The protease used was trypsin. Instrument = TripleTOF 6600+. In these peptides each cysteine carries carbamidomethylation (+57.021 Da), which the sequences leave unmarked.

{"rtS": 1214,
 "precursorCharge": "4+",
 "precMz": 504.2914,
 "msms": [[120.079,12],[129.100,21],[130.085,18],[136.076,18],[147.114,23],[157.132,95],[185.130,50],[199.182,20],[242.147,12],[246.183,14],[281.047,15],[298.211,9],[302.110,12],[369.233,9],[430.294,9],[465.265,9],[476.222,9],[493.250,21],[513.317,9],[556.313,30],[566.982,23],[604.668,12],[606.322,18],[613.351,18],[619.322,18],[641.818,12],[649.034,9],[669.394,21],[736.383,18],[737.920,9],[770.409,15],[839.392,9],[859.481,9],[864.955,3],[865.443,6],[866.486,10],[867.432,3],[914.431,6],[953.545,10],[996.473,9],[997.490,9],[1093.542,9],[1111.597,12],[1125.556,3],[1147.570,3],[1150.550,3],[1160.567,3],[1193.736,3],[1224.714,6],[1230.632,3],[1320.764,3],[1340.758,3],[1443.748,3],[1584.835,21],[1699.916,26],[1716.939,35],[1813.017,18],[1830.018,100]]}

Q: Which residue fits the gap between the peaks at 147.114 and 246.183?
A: It works out to 99.069, which fits valine (V) (residue mass 99.068).

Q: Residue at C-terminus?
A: Lysine (K).

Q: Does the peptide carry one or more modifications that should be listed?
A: No.

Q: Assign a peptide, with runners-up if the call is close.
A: ALIQNHIIGTSEGHLAIVK [confident]

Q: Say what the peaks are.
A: y1 at 147.11, y2 at 246.18, y4 at 430.29, y7 2+ at 369.23, y9 at 953.55, y11 at 1111.60, y11 2+ at 556.31, y12 at 1224.71, y13 2+ at 669.39, y14 2+ at 737.92, y16 at 1716.94, y17 at 1830.02, b2 at 185.13, b3 at 298.21, b14 2+ at 736.38, b15 at 1584.84, y1-NH3 at 130.09, y13-NH3 at 1320.76, y16-NH3 at 1699.92, y17-NH3 at 1813.02, a2 at 157.13, IQNH internal at 493.25

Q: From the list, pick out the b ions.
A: b2, b3, b14 and b15.

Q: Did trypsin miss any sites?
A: No missed sites.